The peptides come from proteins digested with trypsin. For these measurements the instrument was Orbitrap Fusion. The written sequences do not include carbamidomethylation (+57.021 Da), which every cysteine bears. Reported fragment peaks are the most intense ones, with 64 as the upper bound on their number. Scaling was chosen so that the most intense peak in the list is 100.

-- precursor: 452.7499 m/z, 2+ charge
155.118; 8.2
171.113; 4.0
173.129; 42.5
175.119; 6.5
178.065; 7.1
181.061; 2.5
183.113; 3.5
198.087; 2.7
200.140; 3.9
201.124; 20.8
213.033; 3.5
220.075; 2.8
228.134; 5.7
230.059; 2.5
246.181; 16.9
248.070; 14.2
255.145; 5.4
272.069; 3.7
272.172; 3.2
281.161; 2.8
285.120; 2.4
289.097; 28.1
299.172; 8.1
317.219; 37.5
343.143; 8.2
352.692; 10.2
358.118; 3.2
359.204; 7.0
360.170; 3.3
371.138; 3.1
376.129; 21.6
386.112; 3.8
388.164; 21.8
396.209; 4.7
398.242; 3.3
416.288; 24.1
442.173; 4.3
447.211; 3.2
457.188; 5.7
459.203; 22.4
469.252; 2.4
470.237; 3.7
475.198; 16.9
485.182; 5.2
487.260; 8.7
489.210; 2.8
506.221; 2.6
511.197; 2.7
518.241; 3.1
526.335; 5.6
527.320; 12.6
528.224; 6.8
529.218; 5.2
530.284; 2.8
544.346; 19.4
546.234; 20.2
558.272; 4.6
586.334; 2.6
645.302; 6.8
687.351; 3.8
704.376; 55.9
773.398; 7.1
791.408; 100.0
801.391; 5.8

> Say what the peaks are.
246.181: y2+, 317.219: y3+, 416.288: y4+, 544.346: y5+, 704.376: y6+, 352.692: y6++, 791.408: y7+, 396.209: y7++, 201.124: b2+, 489.210: b4+, 527.320: y5-NH3+, 687.351: y6-NH3+, 773.398: y7-H2O+, 183.113: b2-H2O+, 343.143: b3-H2O+, 173.129: a2+, 171.113: int(VA), 200.140: int(QV-CO), 220.075: int(SC-CO), 228.134: int(QV), 230.059: int(SC-H2O), 248.070: int(SC), 289.097: int(CQ), 299.172: int(QVA), 358.118: int(SCQ-H2O), 376.129: int(SCQ), 388.164: int(CQV), 398.242: int(QVAV), 459.203: int(CQVA), 475.198: int(SCQV)

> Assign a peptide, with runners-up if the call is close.
LSCQVAVK, probability 99%

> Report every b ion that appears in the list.
b2 and b4.

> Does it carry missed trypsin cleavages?
The peptide contains none.